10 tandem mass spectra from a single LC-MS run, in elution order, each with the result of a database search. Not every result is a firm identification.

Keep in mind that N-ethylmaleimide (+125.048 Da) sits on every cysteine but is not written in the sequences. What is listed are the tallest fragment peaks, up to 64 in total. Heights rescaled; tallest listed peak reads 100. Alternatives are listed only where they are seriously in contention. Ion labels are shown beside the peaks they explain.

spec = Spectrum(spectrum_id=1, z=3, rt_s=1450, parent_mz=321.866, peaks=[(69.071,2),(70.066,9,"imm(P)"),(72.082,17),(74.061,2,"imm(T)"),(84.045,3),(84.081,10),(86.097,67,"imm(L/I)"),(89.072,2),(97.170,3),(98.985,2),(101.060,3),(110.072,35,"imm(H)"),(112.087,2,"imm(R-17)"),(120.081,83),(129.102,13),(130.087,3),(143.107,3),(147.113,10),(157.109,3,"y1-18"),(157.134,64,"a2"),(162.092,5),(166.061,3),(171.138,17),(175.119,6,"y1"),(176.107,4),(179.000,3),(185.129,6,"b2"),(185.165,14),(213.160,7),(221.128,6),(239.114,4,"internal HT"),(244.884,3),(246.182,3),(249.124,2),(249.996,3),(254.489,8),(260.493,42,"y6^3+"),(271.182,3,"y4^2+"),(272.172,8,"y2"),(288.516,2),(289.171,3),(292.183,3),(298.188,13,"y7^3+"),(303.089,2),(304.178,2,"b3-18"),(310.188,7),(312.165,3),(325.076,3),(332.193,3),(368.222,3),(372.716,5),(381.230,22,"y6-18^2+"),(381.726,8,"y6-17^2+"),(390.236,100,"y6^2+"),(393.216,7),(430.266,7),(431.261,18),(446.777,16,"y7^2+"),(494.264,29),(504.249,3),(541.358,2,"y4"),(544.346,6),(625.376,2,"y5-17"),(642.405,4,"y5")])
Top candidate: AIHTLRPR
P(correct): 95%
Not ruled out: nothing close

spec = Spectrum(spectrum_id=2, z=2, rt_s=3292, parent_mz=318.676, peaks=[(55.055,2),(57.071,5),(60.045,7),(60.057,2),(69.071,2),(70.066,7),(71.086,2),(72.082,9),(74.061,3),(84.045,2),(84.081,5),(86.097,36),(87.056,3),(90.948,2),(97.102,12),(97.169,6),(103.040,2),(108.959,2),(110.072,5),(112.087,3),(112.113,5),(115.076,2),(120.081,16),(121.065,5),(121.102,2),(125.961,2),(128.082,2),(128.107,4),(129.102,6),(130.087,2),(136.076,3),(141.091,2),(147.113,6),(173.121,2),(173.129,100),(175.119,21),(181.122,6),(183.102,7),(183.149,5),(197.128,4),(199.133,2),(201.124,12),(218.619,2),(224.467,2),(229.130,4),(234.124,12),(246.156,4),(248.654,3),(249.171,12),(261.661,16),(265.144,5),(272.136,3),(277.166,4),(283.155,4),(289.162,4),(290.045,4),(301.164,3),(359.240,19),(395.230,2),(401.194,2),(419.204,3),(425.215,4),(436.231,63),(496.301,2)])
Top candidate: unknown

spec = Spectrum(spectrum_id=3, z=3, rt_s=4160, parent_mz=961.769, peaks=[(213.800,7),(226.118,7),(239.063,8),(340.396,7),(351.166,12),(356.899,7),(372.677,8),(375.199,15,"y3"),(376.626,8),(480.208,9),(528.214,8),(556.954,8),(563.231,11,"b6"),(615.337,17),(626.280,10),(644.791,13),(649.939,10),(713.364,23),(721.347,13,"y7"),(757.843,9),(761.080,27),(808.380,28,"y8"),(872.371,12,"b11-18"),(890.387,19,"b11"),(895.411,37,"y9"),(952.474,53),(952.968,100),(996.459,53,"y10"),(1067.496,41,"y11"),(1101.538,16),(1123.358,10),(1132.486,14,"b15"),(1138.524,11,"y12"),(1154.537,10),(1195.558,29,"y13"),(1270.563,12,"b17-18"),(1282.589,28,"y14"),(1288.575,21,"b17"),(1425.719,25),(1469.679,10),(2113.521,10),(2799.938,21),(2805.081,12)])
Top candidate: TTDSSAGGGGVGGGAGVGAGGASGAATSSSTSAAER
P(correct): 90%
Not ruled out: nothing close

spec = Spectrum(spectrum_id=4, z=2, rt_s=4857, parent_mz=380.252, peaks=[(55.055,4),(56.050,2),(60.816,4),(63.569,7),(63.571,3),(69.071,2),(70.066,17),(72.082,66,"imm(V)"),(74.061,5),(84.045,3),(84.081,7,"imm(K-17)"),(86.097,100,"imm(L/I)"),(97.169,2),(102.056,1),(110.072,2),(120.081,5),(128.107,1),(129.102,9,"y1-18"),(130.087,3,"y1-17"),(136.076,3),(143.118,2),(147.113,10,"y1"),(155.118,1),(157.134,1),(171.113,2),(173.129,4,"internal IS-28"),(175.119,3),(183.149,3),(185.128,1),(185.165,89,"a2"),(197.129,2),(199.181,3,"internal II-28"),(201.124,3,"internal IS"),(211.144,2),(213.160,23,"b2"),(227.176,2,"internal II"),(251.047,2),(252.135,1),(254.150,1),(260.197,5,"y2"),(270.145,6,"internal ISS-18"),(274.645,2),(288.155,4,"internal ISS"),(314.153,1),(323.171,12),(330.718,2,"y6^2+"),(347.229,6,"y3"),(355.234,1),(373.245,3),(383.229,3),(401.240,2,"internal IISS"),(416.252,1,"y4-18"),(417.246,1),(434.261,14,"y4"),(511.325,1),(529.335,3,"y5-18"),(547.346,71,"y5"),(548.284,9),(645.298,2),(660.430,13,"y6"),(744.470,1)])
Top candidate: VIISSLK
P(correct): 95%
Not ruled out: nothing close

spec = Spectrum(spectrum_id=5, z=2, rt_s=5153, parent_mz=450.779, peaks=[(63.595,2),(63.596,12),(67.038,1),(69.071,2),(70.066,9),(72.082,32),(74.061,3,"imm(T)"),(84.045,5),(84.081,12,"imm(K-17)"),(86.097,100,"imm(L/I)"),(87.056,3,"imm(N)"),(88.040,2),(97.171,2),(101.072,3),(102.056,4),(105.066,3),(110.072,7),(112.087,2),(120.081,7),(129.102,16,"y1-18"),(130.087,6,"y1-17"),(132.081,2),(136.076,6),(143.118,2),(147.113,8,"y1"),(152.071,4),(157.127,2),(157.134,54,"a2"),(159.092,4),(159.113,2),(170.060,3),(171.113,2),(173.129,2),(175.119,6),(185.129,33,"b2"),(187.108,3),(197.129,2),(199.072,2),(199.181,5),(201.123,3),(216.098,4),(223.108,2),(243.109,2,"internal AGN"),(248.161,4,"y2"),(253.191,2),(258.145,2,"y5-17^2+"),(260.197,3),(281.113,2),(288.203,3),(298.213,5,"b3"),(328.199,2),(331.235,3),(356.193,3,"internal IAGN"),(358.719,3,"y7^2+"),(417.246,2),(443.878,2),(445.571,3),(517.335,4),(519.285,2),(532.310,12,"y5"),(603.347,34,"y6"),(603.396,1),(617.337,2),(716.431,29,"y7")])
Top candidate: ALIAGNLTK
P(correct): 75%
Not ruled out: nothing close

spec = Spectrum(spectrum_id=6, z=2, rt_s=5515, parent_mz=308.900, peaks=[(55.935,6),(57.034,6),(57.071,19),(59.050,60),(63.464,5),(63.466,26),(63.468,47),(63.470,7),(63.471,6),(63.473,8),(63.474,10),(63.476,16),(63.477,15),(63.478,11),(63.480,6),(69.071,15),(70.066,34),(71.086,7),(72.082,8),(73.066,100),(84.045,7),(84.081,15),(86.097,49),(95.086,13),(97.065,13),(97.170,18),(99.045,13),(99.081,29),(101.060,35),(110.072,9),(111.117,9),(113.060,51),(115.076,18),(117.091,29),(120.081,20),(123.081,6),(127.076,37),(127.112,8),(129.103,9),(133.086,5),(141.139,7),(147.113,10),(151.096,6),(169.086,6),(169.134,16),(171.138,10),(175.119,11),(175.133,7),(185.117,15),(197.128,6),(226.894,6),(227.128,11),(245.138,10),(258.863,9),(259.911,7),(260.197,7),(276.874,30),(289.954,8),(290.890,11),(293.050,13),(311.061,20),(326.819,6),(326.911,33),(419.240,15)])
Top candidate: not identified

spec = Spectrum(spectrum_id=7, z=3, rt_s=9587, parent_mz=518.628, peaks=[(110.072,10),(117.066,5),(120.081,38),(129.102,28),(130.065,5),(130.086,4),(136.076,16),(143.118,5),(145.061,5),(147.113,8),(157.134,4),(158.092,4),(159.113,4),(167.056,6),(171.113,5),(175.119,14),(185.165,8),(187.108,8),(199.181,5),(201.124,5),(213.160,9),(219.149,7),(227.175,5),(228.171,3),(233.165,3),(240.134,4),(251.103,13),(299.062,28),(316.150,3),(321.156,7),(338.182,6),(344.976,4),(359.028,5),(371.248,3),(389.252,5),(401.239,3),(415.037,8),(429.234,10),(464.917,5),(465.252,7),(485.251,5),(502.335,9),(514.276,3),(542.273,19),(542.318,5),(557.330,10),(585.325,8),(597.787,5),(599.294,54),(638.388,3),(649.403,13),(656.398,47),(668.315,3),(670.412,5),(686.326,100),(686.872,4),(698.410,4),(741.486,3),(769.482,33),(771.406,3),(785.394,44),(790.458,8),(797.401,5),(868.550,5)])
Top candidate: no reliable match

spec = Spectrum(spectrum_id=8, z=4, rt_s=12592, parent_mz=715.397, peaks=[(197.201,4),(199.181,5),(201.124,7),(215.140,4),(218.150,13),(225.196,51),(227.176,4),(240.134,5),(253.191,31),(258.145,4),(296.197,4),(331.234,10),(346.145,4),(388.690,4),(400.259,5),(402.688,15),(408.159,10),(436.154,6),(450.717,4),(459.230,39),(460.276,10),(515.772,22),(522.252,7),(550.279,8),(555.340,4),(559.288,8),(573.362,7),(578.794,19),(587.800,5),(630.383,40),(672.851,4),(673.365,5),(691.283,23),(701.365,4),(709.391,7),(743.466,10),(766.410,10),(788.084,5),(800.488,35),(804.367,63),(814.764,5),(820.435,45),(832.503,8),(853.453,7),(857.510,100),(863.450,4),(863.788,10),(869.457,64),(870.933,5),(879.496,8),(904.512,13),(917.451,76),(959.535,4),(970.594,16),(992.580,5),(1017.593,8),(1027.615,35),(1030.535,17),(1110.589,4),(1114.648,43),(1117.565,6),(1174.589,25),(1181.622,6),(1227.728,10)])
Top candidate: not identified
Part of the spectrum fits: RM(ox)ANSDILLSGLGGLGLEIAK, 3+, precursor 715.40. Ions: y2 218.150, y3 331.234, y4 460.276, y5 573.362, y6 630.383, b6 691.283, y7 743.466, y8 800.488, b7 804.367, y9 857.510, b8 917.451, y10 970.594, y11 1027.615, b9 1030.535, y12 1114.648, b10 1117.565, b11 1174.589, y13 1227.728

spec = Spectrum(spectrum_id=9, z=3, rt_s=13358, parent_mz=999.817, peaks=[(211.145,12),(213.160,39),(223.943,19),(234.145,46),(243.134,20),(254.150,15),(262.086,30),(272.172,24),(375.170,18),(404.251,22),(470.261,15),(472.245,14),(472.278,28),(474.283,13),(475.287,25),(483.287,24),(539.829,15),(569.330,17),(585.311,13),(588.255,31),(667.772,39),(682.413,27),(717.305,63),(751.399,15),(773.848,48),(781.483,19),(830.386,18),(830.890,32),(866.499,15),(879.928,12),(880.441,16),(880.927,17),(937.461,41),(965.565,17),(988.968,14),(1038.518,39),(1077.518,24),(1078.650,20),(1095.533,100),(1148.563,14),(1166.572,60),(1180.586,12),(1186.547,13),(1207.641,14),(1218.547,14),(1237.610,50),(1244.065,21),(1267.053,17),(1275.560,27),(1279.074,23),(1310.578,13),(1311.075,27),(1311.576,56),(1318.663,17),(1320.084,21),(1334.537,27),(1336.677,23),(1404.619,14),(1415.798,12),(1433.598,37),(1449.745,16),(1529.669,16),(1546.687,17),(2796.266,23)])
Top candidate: unknown

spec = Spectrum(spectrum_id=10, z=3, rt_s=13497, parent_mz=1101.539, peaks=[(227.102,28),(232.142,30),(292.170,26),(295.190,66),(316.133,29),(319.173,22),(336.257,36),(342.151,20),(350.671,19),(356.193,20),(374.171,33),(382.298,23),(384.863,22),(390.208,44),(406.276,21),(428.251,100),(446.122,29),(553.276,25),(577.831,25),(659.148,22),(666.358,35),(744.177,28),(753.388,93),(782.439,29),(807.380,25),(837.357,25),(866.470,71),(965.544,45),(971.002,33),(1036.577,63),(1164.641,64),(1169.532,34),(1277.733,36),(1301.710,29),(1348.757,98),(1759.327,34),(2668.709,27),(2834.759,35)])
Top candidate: unknown

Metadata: The biological material was derived from Drosophila melanogaster. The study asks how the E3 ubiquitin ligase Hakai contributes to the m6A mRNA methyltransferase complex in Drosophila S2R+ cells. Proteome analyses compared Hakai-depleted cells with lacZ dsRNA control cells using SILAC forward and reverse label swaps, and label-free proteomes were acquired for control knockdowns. Conditions of this sample: strain: S2R+; material: cells; genotype: control knockdown (lacZ dsRNA). Protein digestion was performed with trypsin. How were the spectra acquired? On Q Exactive Plus, using HCD.